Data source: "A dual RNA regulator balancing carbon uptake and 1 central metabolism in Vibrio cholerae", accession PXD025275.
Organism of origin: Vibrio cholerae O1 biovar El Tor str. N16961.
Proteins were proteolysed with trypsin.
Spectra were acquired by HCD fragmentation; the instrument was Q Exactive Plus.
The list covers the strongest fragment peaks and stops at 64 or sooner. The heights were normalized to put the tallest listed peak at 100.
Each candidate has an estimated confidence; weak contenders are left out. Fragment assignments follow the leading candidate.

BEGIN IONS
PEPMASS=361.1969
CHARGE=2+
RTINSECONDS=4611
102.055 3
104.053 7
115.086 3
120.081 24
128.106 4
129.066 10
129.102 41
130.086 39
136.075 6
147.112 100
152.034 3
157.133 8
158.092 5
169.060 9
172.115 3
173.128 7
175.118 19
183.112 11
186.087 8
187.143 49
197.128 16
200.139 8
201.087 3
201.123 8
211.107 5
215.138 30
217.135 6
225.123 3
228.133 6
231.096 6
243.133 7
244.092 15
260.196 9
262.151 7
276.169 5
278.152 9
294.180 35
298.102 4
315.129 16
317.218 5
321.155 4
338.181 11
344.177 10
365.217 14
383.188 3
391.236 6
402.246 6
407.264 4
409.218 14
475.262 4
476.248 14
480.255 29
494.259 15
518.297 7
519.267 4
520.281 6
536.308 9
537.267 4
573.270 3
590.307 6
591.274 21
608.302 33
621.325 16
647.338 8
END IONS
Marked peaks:
147.112  y1 +K
294.180  y2 +F
365.217  y3 +A
129.066  b2 +AG
244.092  b3 +D
129.102  y1-H2O
130.086  y1-NH3
276.169  y2-H2O
120.081  imm. F
Top hit: AGDLAFK
ID confidence: 95%
Could also be: none found
PTMs: none
Chemical formula: C33H52N8O10
Calculated monoisotopic mass: 720.3806 Da
Share of listed intensity explained: 35%
Backbone bonds with an ion: 5 of 6
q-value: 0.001
From protein: Uncharacterized protein (VC_0381, Q9KUX7)
Protein's organism: Vibrio cholerae
Order not shown by the fragments: A1-G2